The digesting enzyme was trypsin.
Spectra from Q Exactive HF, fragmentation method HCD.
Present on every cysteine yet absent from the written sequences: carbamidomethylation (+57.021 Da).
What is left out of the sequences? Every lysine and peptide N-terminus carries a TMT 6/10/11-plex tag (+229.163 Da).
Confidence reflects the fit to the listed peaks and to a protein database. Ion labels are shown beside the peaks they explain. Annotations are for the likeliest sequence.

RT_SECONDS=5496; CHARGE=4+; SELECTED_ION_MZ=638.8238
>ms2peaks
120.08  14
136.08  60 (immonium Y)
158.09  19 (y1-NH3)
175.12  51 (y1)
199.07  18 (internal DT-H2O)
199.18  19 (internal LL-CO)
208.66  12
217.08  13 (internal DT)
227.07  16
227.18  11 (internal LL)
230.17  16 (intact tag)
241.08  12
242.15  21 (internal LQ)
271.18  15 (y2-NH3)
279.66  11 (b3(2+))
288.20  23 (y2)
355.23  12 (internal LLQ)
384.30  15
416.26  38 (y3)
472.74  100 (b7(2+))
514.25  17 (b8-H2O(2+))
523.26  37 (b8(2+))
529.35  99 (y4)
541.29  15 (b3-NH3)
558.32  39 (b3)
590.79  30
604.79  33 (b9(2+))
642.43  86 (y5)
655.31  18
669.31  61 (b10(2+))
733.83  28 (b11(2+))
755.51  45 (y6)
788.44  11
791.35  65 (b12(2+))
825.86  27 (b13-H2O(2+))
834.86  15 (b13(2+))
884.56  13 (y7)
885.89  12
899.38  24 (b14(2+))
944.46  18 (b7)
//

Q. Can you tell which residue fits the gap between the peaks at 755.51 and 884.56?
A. The spacing of 129.05 matches glutamate (E), whose residue mass is 129.04.

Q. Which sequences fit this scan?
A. GRDPSSDTYEEDSELLLQIR (99%)

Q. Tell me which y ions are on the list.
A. y1, y2, y3, y4, y5, y6 and y7.

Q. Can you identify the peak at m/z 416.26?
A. That peak, m/z 416.26, is y3: the last 3 residues (QIR), charge 1+.

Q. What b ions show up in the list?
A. b3, b7, b8, b9, b10, b11, b12, b13 and b14.

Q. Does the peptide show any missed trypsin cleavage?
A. 1, located after R2.